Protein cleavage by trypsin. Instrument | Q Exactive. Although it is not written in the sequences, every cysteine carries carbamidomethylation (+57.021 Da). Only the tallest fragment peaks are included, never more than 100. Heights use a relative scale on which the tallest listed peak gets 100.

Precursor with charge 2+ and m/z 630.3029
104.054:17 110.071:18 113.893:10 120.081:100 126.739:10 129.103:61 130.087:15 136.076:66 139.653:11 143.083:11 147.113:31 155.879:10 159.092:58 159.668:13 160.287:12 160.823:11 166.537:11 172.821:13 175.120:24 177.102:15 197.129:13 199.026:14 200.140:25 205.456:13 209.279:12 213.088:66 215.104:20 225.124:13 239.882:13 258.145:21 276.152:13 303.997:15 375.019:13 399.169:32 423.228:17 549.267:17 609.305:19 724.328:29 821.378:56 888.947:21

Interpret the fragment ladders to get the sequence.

The precursor ion at m/z 630.3029 carries charge 2+, so its neutral mass is 1258.591 Da.

y ladder, starting at 19.018 for water plus a proton, read from the C-terminus:
y1 147.113: +128.095 = K
y2 276.152: +129.039 = E
y3 423.228: +147.076 = F
y4 609.305: +186.077 = W
y5 724.328: +115.023 = D
y6 821.378: +97.050 = P
Beyond the last y ion, up to the whole peptide (MH+): 438.22 = a stretch of undetermined residues

The steps fix [438.22 Da]PDWFEK, where a mass stands for residues that they leave open.

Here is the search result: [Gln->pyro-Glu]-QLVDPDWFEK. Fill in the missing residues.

The gap of 438.22 is [Gln->pyro-Glu]-QLVD, calculated 438.211.
The whole peptide comes to 1258.587 Da, against 1258.591 measured.

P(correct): 0.99
Fragment matches:
120.081: immonium F
129.103: y1-H2O
130.087: y1-NH3
147.113: y1
159.092: immonium W
197.129: a2
213.088: DP internal
215.104: VD internal
225.124: b2
258.145: y2-H2O
276.152: y2
399.169: PDW internal
423.228: y3
609.305: y4
724.328: y5
821.378: y6